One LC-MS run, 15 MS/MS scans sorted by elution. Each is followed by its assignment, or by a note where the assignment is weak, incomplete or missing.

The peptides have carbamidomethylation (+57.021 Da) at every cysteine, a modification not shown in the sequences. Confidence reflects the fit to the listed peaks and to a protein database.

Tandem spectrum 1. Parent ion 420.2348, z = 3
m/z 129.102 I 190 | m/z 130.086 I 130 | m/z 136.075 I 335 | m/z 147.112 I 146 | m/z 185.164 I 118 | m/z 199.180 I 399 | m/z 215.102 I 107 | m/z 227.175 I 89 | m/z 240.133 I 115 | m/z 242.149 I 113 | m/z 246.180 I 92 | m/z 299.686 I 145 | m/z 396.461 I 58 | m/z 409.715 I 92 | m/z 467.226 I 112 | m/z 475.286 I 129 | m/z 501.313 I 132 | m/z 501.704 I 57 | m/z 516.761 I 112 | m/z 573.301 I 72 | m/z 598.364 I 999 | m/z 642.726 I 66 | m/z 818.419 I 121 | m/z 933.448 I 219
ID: IIVDDEVKAEK (prob. 99%)
Backbone bonds with an ion: 6 of 10
Measured neutral mass: 1257.683 Da
Residues whose order the peaks leave open: D5-V7, K8-E10
What each peak is: [(147.112, "y1"), (475.286, "y4"), (818.419, "y7"), (409.715, "y7++"), (933.448, "y8"), (467.226, "y8++"), (516.761, "y9++"), (573.301, "y10++"), (227.175, "b2"), (129.102, "y1-H2O"), (130.086, "y1-NH3"), (199.180, "a2")]

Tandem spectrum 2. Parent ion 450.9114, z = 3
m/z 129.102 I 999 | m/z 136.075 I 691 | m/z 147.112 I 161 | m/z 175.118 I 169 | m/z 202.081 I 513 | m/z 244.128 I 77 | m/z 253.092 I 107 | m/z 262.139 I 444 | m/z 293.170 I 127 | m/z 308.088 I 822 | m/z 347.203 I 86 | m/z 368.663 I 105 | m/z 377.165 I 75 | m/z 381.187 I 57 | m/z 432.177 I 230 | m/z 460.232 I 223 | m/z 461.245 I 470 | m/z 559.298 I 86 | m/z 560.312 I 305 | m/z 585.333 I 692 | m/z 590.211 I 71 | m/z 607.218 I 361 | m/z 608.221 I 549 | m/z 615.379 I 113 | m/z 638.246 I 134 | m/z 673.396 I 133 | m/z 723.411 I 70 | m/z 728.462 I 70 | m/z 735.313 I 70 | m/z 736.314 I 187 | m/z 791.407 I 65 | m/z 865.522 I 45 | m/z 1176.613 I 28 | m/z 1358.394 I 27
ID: MKPSAYLVNTAR (prob. 90%)
Backbone bonds with an ion: 5 of 11
Measured neutral mass: 1349.712 Da
Residues whose order the peaks leave open: M1-Y6, T10-A11
What each peak is: [(175.118, "y1"), (347.203, "y3"), (461.245, "y4"), (560.312, "y5"), (673.396, "y6"), (791.407, "b7"), (1176.613, "b11"), (136.075, "imm. Y")]

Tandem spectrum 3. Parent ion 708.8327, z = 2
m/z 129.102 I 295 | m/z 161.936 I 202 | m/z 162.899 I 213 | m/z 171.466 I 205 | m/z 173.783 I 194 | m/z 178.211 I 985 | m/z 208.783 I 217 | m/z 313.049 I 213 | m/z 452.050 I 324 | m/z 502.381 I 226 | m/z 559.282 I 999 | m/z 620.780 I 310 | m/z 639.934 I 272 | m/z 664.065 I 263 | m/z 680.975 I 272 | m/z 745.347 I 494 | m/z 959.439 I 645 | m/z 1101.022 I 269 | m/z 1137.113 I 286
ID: LGTDADVADPDATR (prob. 60%)
Measured neutral mass: 1415.651 Da
What each peak is: [(559.282, "y5"), (745.347, "y7"), (959.439, "y9")]

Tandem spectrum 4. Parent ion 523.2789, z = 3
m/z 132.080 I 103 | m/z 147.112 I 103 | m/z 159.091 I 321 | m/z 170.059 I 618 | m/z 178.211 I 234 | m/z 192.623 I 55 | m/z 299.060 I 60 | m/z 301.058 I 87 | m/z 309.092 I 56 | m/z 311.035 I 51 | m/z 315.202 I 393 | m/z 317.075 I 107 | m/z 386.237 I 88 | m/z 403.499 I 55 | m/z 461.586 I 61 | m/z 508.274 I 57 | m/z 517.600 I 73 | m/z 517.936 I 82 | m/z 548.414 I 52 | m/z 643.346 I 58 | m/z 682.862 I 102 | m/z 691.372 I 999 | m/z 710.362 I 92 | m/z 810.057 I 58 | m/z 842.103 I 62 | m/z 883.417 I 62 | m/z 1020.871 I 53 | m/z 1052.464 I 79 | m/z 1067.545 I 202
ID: WPIRGESENLAPAK (prob. 90%)
Backbone bonds with an ion: 4 of 13
Measured neutral mass: 1566.815 Da
Residues whose order the peaks leave open: P2-L10, P12-A13
What each peak is: [(147.112, "y1"), (315.202, "y3"), (386.237, "y4"), (691.372, "y13++"), (682.862, "y13-NH3++"), (1052.464, "b9-NH3"), (517.600, "prec-NH3+++"), (159.091, "imm. W"), (517.936, "prec-NH3+++ M+1")]

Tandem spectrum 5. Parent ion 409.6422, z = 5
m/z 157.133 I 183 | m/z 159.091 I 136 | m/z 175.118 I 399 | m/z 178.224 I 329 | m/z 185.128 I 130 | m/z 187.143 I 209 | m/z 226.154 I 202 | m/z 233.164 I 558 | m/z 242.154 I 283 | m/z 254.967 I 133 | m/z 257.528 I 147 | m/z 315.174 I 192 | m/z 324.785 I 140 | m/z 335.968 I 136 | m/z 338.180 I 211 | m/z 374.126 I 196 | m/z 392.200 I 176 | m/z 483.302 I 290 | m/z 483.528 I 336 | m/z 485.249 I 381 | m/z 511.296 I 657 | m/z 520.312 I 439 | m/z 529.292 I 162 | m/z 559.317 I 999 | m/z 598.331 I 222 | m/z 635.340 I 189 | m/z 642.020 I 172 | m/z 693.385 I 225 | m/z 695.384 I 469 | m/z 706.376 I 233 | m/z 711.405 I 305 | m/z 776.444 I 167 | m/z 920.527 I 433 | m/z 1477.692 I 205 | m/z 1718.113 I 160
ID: LTGRPVPQFKPKPLFYR (prob. 90%)
Backbone bonds with an ion: 6 of 16
Measured neutral mass: 2043.175 Da
Residues whose order the peaks leave open: L1-K10, P11-K12
What each peak is: [(175.118, "y1"), (338.180, "y2"), (485.249, "y3"), (598.331, "y4"), (695.384, "y5"), (920.527, "y7"), (187.143, "a2"), (315.174, "int TGR")]

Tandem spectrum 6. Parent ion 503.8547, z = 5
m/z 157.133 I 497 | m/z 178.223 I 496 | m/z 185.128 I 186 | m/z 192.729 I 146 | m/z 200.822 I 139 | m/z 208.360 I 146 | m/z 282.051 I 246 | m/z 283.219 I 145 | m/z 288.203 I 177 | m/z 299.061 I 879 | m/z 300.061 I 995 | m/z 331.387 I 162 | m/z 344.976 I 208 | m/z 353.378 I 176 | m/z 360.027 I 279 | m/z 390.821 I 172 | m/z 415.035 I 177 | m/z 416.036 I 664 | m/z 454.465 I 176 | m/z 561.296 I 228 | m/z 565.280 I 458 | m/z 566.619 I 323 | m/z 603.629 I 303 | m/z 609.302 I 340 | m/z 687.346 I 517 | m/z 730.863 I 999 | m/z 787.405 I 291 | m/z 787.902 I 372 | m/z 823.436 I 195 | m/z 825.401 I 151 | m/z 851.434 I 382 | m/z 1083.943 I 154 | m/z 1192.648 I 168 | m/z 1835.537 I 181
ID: QAGMQVGAAGALSGVAEYEKHRER (prob. 60%)
Measured neutral mass: 2514.237 Da
What each peak is: [(609.302, "y9++"), (687.346, "y11++"), (730.863, "y12++"), (787.405, "y13++"), (851.434, "y15++"), (787.902, "y13++ M+1")]

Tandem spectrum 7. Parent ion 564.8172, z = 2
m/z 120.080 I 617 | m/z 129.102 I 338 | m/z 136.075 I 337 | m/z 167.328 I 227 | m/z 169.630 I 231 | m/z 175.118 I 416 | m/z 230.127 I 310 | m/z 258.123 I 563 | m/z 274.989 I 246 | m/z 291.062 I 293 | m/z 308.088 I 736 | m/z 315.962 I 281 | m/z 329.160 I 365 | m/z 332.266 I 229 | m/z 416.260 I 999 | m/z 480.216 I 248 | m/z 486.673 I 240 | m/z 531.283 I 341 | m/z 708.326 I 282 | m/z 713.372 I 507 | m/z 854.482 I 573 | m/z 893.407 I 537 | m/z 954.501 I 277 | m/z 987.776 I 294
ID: AWALRDLAGR (prob. 99%)
Backbone bonds with an ion: 5 of 9
Measured neutral mass: 1127.620 Da
Residues whose order the peaks leave open: A1-W2, L4-R5, L7-G9
What each peak is: [(175.118, "y1"), (416.260, "y4"), (531.283, "y5"), (258.123, "b2"), (329.160, "b3"), (713.372, "b6"), (854.482, "y8-NH3"), (230.127, "a2")]

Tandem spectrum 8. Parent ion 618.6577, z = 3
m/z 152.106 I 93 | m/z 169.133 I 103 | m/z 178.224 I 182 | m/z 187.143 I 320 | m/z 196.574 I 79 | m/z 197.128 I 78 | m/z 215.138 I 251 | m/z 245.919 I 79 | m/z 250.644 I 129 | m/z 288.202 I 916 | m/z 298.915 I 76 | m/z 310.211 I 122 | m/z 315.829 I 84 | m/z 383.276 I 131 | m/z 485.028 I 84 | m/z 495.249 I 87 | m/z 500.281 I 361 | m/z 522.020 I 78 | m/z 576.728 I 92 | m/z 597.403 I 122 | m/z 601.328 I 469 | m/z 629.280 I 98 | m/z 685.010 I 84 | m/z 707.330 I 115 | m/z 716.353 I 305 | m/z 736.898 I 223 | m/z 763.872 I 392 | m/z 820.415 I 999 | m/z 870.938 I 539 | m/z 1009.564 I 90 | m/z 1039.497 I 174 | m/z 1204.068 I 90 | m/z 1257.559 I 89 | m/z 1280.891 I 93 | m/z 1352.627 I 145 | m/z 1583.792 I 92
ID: LTLLRPADEEDTPDLR (prob. 99%)
Backbone bonds with an ion: 10 of 15
Measured neutral mass: 1852.951 Da
Residues whose order the peaks leave open: P6-E9, P13-D14, L15-R16
What each peak is: [(288.202, "y2"), (500.281, "y4"), (250.644, "y4++"), (601.328, "y5"), (716.353, "y6"), (1257.559, "y11"), (629.280, "y11++"), (707.330, "y12++"), (763.872, "y13++"), (820.415, "y14++"), (870.938, "y15++"), (215.138, "b2"), (597.403, "b5"), (1009.564, "b9"), (197.128, "b2-H2O"), (310.211, "b3-H2O"), (187.143, "a2"), (383.276, "int LLR")]

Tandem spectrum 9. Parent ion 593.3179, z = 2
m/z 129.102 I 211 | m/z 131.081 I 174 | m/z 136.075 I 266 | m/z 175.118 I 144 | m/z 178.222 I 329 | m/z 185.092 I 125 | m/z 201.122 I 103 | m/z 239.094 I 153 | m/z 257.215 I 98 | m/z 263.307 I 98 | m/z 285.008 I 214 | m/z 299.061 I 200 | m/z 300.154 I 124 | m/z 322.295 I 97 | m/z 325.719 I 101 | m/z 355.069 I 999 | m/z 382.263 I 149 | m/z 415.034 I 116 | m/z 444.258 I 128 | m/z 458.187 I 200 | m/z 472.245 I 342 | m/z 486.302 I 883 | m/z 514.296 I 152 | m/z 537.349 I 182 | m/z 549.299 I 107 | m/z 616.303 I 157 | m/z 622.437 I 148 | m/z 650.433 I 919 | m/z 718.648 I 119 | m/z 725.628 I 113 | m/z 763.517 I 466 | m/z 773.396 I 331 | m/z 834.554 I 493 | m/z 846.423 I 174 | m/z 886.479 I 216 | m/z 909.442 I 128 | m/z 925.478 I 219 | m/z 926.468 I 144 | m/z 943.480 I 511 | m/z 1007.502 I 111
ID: EAVLGAMPIER (prob. 90%)
Backbone bonds with an ion: 4 of 10
Measured neutral mass: 1184.621 Da
Residues whose order the peaks leave open: E1-V3, G5-M7, P8-E10
What each peak is: [(175.118, "y1"), (514.296, "y4"), (773.396, "y7"), (886.479, "y8"), (300.154, "b3")]

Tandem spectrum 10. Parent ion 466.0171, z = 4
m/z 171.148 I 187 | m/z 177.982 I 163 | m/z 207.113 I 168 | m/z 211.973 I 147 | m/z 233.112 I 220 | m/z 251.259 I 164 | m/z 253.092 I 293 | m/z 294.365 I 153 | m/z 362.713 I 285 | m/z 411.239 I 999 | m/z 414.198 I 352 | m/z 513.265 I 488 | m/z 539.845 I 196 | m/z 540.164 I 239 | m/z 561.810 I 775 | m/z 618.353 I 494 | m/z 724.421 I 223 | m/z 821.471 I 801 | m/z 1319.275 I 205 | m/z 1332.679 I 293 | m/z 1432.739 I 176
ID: VVENAIIGMLPHNKLGR (prob. 90%)
Backbone bonds with an ion: 5 of 16
Measured neutral mass: 1860.039 Da
Residues whose order the peaks leave open: V1-A5, G8-L10, H12-R17
What each peak is: [(724.421, "y6"), (362.713, "y6++"), (821.471, "y7"), (411.239, "y7++"), (561.810, "y10++"), (618.353, "y11++"), (513.265, "b5"), (171.148, "a2"), (414.198, "int VENA")]

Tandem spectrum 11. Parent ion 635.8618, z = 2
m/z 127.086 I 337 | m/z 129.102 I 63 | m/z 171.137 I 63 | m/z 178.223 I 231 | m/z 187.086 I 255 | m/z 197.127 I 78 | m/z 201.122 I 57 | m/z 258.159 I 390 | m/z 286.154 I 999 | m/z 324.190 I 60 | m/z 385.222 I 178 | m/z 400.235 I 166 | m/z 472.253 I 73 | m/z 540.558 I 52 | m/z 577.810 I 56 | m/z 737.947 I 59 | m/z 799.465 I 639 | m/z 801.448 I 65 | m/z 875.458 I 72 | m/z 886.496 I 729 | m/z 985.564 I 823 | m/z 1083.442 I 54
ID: VWVSPVETVVR (prob. 90%)
Backbone bonds with an ion: 3 of 10
Measured neutral mass: 1269.709 Da
Residues whose order the peaks leave open: V1-W2, P5-R11
What each peak is: [(799.465, "y7"), (400.235, "y7++"), (886.496, "y8"), (985.564, "y9"), (286.154, "b2"), (385.222, "b3"), (472.253, "b4"), (577.810, "y10-NH3++"), (258.159, "a2"), (197.127, "int PV"), (201.122, "int TV")]

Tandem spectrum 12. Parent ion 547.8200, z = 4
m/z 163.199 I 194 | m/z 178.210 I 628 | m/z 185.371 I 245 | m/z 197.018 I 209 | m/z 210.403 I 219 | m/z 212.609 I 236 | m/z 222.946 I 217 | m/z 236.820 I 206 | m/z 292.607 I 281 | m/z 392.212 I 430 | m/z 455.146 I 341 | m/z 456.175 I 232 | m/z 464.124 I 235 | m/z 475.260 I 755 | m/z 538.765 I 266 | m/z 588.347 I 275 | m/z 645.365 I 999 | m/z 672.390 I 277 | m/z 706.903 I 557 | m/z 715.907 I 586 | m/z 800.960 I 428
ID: KRPLPFPPEPLASIGIQATR (prob. 90%)
Backbone bonds with an ion: 5 of 19
Measured neutral mass: 2187.251 Da
Residues whose order the peaks leave open: K1-A12, Q17-R20
What each peak is: [(475.260, "y4"), (588.347, "y5"), (645.365, "y6"), (672.390, "b12++"), (715.907, "b13++"), (800.960, "b15++"), (706.903, "b13-H2O++")]

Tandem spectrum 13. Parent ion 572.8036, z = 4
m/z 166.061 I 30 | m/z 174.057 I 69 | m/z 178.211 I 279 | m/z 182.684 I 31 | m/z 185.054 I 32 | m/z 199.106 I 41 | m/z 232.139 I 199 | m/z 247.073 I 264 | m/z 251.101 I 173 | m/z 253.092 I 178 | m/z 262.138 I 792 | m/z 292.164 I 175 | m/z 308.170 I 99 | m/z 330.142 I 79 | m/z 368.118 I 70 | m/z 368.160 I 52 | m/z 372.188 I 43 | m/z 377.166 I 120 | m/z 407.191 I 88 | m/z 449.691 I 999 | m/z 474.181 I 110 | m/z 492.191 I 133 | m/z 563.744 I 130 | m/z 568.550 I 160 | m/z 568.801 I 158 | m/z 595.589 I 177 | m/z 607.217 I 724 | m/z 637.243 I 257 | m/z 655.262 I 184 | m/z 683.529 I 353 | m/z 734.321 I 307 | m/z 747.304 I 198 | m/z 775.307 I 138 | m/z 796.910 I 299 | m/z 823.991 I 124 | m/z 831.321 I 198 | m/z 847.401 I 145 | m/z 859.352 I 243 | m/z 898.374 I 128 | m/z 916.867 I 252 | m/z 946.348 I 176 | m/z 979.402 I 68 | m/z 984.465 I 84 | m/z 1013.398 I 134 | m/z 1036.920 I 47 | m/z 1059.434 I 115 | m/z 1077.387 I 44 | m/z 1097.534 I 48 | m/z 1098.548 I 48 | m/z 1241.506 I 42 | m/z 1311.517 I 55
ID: QFLAVHPEAVVLHLGCGLDGR (prob. 90%)
Backbone bonds with an ion: 6 of 20
Measured neutral mass: 2287.185 Da
Residues whose order the peaks leave open: Q1-H6, P7-V11, G15-D19, G20-R21
What each peak is: [(232.139, "y2"), (734.321, "y7"), (847.401, "y8"), (984.465, "y9"), (1097.534, "y10"), (796.910, "y15++"), (330.142, "y3-NH3"), (372.188, "b3-NH3"), (568.550, "prec-NH3++++"), (568.801, "prec-NH3++++ M+1")]

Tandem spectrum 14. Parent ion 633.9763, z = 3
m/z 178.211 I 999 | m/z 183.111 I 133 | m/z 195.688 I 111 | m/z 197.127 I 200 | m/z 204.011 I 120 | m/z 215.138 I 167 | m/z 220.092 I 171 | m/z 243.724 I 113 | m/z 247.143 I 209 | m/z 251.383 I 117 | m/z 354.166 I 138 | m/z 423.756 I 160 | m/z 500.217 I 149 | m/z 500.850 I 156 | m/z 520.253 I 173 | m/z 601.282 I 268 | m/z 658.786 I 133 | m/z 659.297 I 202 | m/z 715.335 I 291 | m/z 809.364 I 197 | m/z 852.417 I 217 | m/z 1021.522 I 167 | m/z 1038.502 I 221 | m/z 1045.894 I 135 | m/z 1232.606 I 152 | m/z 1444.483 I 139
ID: ELEVLDYWAKDDTFR (prob. 90%)
Backbone bonds with an ion: 5 of 14
Measured neutral mass: 1898.907 Da
Residues whose order the peaks leave open: E1-V4, A9-R15
What each peak is: [(852.417, "y7"), (1038.502, "y8"), (601.282, "y9++"), (658.786, "y10++"), (715.335, "y11++"), (520.253, "y4-H2O"), (354.166, "b3-H2O"), (215.138, "a2")]

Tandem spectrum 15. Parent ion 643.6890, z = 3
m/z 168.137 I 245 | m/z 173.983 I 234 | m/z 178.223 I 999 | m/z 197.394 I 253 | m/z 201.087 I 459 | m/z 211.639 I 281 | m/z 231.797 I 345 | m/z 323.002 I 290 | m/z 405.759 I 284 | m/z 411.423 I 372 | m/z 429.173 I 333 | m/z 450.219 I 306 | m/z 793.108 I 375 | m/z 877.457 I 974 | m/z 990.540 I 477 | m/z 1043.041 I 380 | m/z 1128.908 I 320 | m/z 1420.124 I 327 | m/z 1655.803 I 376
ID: AEVLDVAQLLLNSLDTSK (prob. 60%)
Measured neutral mass: 1928.045 Da
What each peak is: [(450.219, "y4"), (877.457, "y8"), (990.540, "y9"), (201.087, "b2")]

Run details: Species of origin: Mycolicibacterium smegmatis. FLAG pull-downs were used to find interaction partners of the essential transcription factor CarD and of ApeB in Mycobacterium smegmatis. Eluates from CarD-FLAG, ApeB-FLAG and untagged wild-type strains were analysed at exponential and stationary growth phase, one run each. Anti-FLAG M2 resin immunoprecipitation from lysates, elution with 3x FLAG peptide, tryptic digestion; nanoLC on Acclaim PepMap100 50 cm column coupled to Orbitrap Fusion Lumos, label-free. Experimental condition: material: cells; genotype: wild type (untagged); time: stationary phase (24 h); medium: Middlebrook 7H9 with 0.2% glycerol and 0.05% Tween 80; extract: anti-FLAG immunoprecipitation eluate. enzyme=trypsin. Data were collected with HCD fragmentation on Orbitrap Fusion Lumos.